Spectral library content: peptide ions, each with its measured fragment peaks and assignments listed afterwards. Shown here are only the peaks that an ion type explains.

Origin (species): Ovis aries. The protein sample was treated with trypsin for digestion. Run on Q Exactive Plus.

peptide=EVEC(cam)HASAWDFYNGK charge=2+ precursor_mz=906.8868
129.1022,871 (y1-H2O)
130.0864,329 (y1-NH3)
133.0431,267 (imm C(cam))
136.0755,1000 (imm Y)
147.1126,580 (y1)
159.0914,322 (imm W)
201.1229,603 (a2)
204.1338,973 (y2)
209.1037,262 (int. HA)
211.1076,225 (b2-H2O)
229.1189,278 (b2)
278.1159,261 (int. YN)
298.0969,258 (int. C(cam)H)
301.1507,624 (y3-NH3)
318.1775,970 (y3)
330.1667,225 (a3)
464.2156,583 (y4-NH3)
481.2383,462 (y4)
627.2568,339 (a5)
628.3174,607 (y5)
655.2529,387 (b5)
698.2944,264 (a6)
708.2820,366 (b6-H2O)
726.2887,516 (b6)
743.3306,415 (y6)
795.3170,309 (b7-H2O)
813.3246,285 (b7)
866.3373,463 (b8-H2O)
884.3649,349 (b8)
929.4197,350 (y7)
1070.4723,289 (y9-NH3)
1087.4823,576 (y9)
1158.5179,537 (y10)
1167.4735,376 (b10-H2O)
1185.4674,542 (b10)
1314.5299,237 (b11-H2O)
1332.5552,329 (b11)
Estimated confidence: 0.99

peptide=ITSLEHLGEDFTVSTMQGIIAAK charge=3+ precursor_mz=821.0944
187.1439,627 (a2)
197.1281,341 (b2-H2O)
201.1234,488 (y2-NH3)
215.1385,405 (b2)
218.1499,259 (y2)
289.1866,529 (y3)
299.1726,254 (int. QGI)
402.2703,545 (y4)
572.3759,554 (y6)
681.3563,451 (b6)
700.4332,369 (y7)
794.4413,456 (b7)
831.4716,675 (y8)
932.5165,474 (y9)
1019.5539,1000 (y10)
1095.5194,847 (b10)
1242.6050,497 (b11)
1325.6410,713 (b12-H2O)
1442.7252,246 (b13)
Estimated confidence: 0.99